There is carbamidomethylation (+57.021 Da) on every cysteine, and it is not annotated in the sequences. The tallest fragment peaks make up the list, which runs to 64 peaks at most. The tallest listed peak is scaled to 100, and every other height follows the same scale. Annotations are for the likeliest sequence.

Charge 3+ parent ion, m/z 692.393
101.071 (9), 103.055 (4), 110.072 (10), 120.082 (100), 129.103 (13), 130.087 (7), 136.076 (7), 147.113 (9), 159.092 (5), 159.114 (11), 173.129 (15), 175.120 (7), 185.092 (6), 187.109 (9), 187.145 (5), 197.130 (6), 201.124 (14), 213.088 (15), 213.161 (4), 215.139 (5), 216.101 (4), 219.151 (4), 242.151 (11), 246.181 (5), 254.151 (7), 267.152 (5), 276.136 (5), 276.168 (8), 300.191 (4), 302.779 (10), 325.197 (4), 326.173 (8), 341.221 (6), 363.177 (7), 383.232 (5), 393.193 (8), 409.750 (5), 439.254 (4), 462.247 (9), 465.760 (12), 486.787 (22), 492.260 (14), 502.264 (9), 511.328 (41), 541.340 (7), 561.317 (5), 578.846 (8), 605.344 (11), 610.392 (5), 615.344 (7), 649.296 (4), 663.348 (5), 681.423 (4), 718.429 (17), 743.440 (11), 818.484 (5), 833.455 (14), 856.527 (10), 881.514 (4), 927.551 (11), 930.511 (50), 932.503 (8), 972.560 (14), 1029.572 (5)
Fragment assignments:
- 175.120: y(1) +R
- 393.193: y(3) +SM
- 492.260: y(4) +V
- 605.344: y(5) +I
- 718.429: y(6) +L
- 833.455: y(7) +D
- 930.511: y(8) +P
- 465.760: y(8)++
- 1029.572: y(9) +V
- 201.124: b(2) +TV
- 541.340: b(5) +LQV
- 881.514: b(9)-H2O
- 173.129: a(2)
- 159.114: int. VS-CO
- 185.092: int. PD-CO
- 187.109: int. VS
- 187.145: int. LT-CO
- 197.130: int. VP
- 213.088: int. PD
- 213.161: int. VL
- 215.139: int. LT
- 242.151: int. LQ
- 300.191: int. IVS
- 326.173: int. PDL
- 341.221: int. VLQ
- 439.254: int. PDLI
- 101.071: Imm-Q
- 120.082: Imm-F
Proposed peptide: TVLQVLTGSFVPDLIVSMR
Chance of being right: 99%
Could also be: none in contention
Modified residues: none | Formula: C94H159N23O27S | Monoisotopic mass: 2074.1496 Da | Bonds covered: 10 of 18 | Observed mass: 2074.157 Da | Residues whose order the peaks leave open: T1-V2, L3-V5, L6-F10, S17-M18

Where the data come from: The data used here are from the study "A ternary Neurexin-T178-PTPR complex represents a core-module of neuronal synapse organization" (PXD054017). Species listed for the study: Mus musculus and Rattus norvegicus. Brain or neuron membrane fractions solubilized in CL-91, affinity-purified, run briefly on SDS-PAGE, lanes cut in two sections, in-gel trypsin digest; nanoLC C18, acetic acid/acetonitrile gradient, Orbitrap Elite (CID top10) or Q Exactive HF-X (HCD top25), positive mode. The proteins had been digested by trypsin. Precursors were fragmented using HCD.